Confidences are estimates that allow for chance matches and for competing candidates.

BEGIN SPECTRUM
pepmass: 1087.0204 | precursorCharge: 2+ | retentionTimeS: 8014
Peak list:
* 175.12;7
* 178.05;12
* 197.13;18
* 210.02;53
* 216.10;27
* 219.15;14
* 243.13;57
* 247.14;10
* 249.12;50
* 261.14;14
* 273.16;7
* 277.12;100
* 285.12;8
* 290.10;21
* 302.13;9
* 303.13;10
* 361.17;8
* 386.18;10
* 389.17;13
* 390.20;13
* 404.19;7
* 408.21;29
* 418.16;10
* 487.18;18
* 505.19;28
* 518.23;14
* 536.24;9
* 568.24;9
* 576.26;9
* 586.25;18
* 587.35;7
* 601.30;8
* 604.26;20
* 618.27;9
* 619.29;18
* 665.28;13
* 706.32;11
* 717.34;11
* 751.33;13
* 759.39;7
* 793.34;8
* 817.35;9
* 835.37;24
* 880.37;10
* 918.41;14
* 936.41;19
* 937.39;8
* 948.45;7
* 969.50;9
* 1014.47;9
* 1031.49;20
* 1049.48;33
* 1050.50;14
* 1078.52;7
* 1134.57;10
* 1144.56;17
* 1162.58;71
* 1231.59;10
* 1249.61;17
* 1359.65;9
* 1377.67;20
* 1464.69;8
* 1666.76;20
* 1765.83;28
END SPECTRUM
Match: GSKMNTSETLLSQSSDVFEL
How sure: 99%
Lower-ranked matches: none found
Mods: none
Chemical formula: C91H149N23O36S
Calculated mass: 2172.0256 Da
Precursor error: +0.3 ppm
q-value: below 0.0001
Taxon: Leishmania tarentolae
Measured neutral mass: 2172.026 Da
Order not shown by the fragments: G1-K3, S15-D16, E19-L20
What each peak is: internal-NT at 216.10 | internal-VF-28 at 219.15 | y2-18 at 243.13 | internal-VF at 247.14 | internal-FE-28 at 249.12 | y2 at 261.14 | b3 at 273.16 | internal-FE at 277.12 | internal-NTS-18 at 285.12 | internal-SSD at 290.10 | internal-SDV at 302.13 | internal-NTS at 303.13 | b4-18 at 386.18 | internal-SSDV at 389.17 | y3-18 at 390.20 | b4 at 404.19 | y3 at 408.21 | internal-QSSD at 418.16 | b5 at 518.23 | b6 at 619.29 | b7 at 706.32 | b8-18 at 817.35 | b8 at 835.37 | b9-18 at 918.41 | b9 at 936.41 | b18-17^2 at 948.45 | b10-18 at 1031.49 | b10 at 1049.48 | a11 at 1134.57 | b11-18 at 1144.56 | b11 at 1162.58 | b12-18 at 1231.59 | b12 at 1249.61 | b13-18 at 1359.65 | b13 at 1377.67 | b14 at 1464.69 | b16 at 1666.76 | b17 at 1765.83

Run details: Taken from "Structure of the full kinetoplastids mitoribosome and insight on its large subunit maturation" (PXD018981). Species in the dataset: Leishmania tarentolae and Trypanosoma cruzi cruzi. Cleavage enzyme: trypsin. Acquired on Q Exactive with HCD.